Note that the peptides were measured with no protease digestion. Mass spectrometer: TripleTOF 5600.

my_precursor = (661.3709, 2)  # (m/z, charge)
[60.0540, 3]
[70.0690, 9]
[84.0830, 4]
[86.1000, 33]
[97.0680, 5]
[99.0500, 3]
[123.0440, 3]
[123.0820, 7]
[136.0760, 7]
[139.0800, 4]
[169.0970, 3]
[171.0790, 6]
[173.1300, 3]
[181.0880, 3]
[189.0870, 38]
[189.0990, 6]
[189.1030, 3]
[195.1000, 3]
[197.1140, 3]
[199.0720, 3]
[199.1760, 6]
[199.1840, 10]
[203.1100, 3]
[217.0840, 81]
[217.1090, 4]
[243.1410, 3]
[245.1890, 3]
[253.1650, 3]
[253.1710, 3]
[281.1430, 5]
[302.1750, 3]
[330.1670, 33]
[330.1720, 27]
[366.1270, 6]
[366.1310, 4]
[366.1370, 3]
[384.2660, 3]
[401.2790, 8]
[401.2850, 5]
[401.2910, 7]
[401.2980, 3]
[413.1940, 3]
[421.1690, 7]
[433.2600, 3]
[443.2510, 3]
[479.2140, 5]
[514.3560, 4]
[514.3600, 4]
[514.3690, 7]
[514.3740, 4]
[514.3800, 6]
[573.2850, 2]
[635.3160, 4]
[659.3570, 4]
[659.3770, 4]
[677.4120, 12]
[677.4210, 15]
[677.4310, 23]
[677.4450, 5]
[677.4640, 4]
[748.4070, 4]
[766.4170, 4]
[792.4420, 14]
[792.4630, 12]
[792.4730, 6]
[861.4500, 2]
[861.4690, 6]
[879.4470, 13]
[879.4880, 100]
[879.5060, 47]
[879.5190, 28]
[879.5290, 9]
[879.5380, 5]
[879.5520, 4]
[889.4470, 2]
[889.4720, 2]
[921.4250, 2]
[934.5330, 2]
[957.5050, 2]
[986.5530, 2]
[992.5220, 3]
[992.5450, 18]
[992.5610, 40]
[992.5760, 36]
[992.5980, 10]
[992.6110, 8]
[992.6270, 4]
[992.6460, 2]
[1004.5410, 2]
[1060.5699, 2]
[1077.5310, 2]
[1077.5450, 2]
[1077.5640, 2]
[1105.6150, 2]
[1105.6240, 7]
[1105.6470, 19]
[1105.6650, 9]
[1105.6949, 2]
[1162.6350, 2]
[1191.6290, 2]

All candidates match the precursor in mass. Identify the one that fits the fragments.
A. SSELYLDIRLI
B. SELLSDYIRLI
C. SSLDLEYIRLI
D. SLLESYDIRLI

Best fit: B
b and y ions with a match: 4 for A, 12 for B, 5 for C and 7 for D.

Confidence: almost certain
Peaks accounted for: 245.1890 [y2]; 401.2850 [y3]; 514.3690 [y4]; 677.4310 [y5]; 792.4630 [y6]; 879.4880 [y7]; 992.5760 [y8]; 1105.6650 [y9]; 217.0840 [b2]; 330.1670 [b3]; 443.2510 [b4]; 1077.5640 [b9]; 384.2660 [y3-NH3]; 861.4690 [y7-H2O]; 199.0720 [b2-H2O]; 189.0870 [a2]; 302.1750 [a3]; 366.1310 [internal SDY]; 433.2600 [internal YIR]; 479.2140 [internal LSDY]; 136.0760 [imm(Y)]